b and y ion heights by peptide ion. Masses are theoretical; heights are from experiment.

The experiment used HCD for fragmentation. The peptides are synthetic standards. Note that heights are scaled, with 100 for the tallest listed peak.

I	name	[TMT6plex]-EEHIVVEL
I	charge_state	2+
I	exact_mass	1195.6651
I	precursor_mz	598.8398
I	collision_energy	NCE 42
m/z	Rel. Int.	Annotation
132.102	3	y1
359.213	6	b1
369.703	18	b4²⁺
419.237	4	b5²⁺
419.737	2	y7²⁺
488.255	38	b2
625.314	100	b3
738.398	11	b4
837.467	3	b5

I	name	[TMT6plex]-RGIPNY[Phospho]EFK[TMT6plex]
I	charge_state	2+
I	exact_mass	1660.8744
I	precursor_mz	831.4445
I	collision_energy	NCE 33
m/z	Rel. Int.	Annotation
376.276	31	y1
386.271	39	b1
443.293	12	b2
523.344	23	y2
553.760	1	y6²⁺
556.377	100	b3
652.387	5	y3
767.473	3	b5
895.416	5	y4
1009.459	2	y5
1010.502	3	b6
1106.512	76	y6
1139.545	8	b7
1219.596	5	y7
1276.618	19	y8
1286.613	5	b8

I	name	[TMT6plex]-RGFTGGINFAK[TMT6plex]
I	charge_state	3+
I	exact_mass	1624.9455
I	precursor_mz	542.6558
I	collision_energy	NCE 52
m/z	Rel. Int.	Annotation
193.639	9	b1²⁺
222.150	11	b2²⁺
295.684	2	b3²⁺
346.208	5	b4²⁺
374.719	20	b5²⁺
376.276	100	y1
386.271	22	b1
403.230	32	b6²⁺
443.293	4	b2
447.313	81	y2
459.772	4	b7²⁺
516.793	9	b8²⁺
590.361	3	b3
594.381	16	y3
691.409	8	b4
708.424	7	y4
748.430	16	b5
805.452	27	b6
918.536	2	b7
935.551	1	y7
1032.579	4	b8

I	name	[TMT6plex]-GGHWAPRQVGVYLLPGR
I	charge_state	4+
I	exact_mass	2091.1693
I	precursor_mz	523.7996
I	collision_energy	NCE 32
m/z	Rel. Int.	Annotation
165.100	9	y3²⁺
175.119	13	y1
221.642	3	y4²⁺
232.140	5	y2
241.140	6	b3²⁺
329.193	100	y3
334.179	11	b4²⁺
344.213	4	b2
359.716	2	y6²⁺
369.698	13	b5²⁺
373.872	2	b8³⁺
406.895	3	b9³⁺
425.902	23	b10³⁺
442.277	46	y4
458.925	11	b11³⁺
481.272	25	b3
496.275	2	b7²⁺
513.279	8	b12³⁺
555.361	34	y5
560.304	4	b8²⁺
609.838	4	b9²⁺
629.375	1	y11²⁺
638.349	63	b10²⁺
667.351	1	b4
677.901	32	y12²⁺
687.883	98	b11²⁺
713.420	14	y13²⁺
718.425	18	y6
738.388	2	b5
769.415	71	b12²⁺
806.460	6	y14²⁺
817.493	1	y7
825.957	28	b13²⁺
874.515	1	y8
882.499	3	b14²⁺

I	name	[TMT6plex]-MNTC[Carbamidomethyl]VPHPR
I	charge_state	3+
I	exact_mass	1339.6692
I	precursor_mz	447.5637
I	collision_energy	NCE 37
m/z	Rel. Int.	Annotation
175.119	14	y1
205.119	6	y3²⁺
253.645	10	y4²⁺
272.172	42	y2
361.211	16	b1
409.231	13	y3
475.254	29	b2
506.283	100	y4
576.301	31	b3
605.352	9	y5
736.332	26	b4
765.382	3	y6
835.400	2	b5

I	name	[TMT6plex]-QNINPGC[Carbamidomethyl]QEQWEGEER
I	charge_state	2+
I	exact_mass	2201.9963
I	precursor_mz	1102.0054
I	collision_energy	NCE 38
m/z	Rel. Int.	Annotation
175.119	33	y1
304.162	29	y2
358.229	63	b1
472.272	100	b2
490.226	44	y4
585.356	48	b3
619.268	11	y5
699.399	88	b4
752.810	3	y12²⁺
796.451	3	b5
805.348	10	y6
853.473	6	b6
933.406	15	y7
1013.504	7	b7
1062.449	8	y8
1141.562	3	b8
1190.507	4	y9
1270.605	4	b9
1350.538	4	y10
1407.559	6	y11
1504.612	30	y12
1618.655	7	y13

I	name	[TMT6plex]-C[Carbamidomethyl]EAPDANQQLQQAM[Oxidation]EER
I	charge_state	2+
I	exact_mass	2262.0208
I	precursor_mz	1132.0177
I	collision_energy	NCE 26
m/z	Rel. Int.	Annotation
175.119	26	y1
304.162	22	y2
390.201	30	b1
433.204	9	y3
519.243	87	b2
580.240	4	y4
590.281	100	b3
651.277	10	y5
687.333	3	b4
779.335	6	y6
802.360	94	b5
873.397	16	b6
907.394	8	y7
987.440	20	b7
1020.478	7	y8
1115.499	18	b8
1148.536	5	y9
1243.557	21	b9
1276.595	3	y10
1356.641	19	b10
1390.638	4	y11
1461.675	27	y12
1484.700	16	b11
1612.759	9	b12
1673.755	17	y14
1683.796	5	b13
1873.834	3	y16

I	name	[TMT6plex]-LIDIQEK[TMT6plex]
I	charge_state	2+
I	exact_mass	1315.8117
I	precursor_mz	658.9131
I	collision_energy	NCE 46
m/z	Rel. Int.	Annotation
343.254	74	b1
376.276	31	y1
456.338	21	b2
505.318	16	y2
571.365	100	b3
633.377	12	y3
684.449	8	b4
746.461	12	y4
812.508	5	b5
861.488	4	y5
941.551	2	b6
974.572	3	y6